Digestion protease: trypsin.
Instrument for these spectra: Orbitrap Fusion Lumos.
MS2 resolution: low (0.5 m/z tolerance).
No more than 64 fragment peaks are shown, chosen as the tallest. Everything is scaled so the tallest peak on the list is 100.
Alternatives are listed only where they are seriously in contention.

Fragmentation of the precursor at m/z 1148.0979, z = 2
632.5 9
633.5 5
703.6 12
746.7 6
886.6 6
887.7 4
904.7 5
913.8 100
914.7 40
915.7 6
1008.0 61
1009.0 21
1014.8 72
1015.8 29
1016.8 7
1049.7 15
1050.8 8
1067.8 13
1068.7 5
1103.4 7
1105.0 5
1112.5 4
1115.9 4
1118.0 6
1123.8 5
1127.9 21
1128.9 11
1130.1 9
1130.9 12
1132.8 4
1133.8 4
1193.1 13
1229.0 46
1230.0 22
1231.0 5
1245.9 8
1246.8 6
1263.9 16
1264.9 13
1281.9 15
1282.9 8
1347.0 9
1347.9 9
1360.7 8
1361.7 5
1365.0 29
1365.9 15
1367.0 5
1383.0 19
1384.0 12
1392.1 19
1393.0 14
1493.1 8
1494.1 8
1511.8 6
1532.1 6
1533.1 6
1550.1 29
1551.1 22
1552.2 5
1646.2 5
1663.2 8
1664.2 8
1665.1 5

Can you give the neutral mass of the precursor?
2294.181 Da = 2 × (m/z − 1.00728).

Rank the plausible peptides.
LFDEQLGTYTLTPIASIQER
Match confidence: confident, 99%
Alternatives: nothing close

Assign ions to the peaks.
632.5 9 y5
633.5 5 b5
703.6 12 y6
746.7 6 b6
886.6 6 b8-H2O
887.7 4 ?
904.7 5 b8
913.8 100 y8
914.7 40 y8 isotope
915.7 6 ?
1008.0 61 ?
1009.0 21 ?
1014.8 72 y9
1015.8 29 y9 isotope
1016.8 7 ?
1049.7 15 b9-H2O
1050.8 8 ?
1067.8 13 b9
1068.7 5 b9 isotope
1103.4 7 ?
1105.0 5 ?
1112.5 4 ?
1115.9 4 ?
1118.0 6 ?
1123.8 5 ?
1127.9 21 y10
1128.9 11 y10 isotope
1130.1 9 ?
1130.9 12 ?
1132.8 4 ?
1133.8 4 ?
1193.1 13 ?
1229.0 46 y11
1230.0 22 y11 isotope
1231.0 5 ?
1245.9 8 ?
1246.8 6 ?
1263.9 16 b11-H2O
1264.9 13 ?
1281.9 15 b11
1282.9 8 b11 isotope
1347.0 9 ?
1347.9 9 ?
1360.7 8 ?
1361.7 5 ?
1365.0 29 b12-H2O
1365.9 15 ?
1367.0 5 ?
1383.0 19 b12
1384.0 12 b12 isotope
1392.1 19 y12
1393.0 14 y12 isotope
1493.1 8 y13
1494.1 8 y13 isotope
1511.8 6 ?
1532.1 6 y14-H2O
1533.1 6 ?
1550.1 29 y14
1551.1 22 y14 isotope
1552.2 5 ?
1646.2 5 ?
1663.2 8 y15
1664.2 8 b15
1665.1 5 b15 isotope

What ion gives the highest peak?
The peak at m/z 913.8 is the ion y8, which here means the last 8 residues (PIASIQER), charge 1+.

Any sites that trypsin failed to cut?
No site was missed.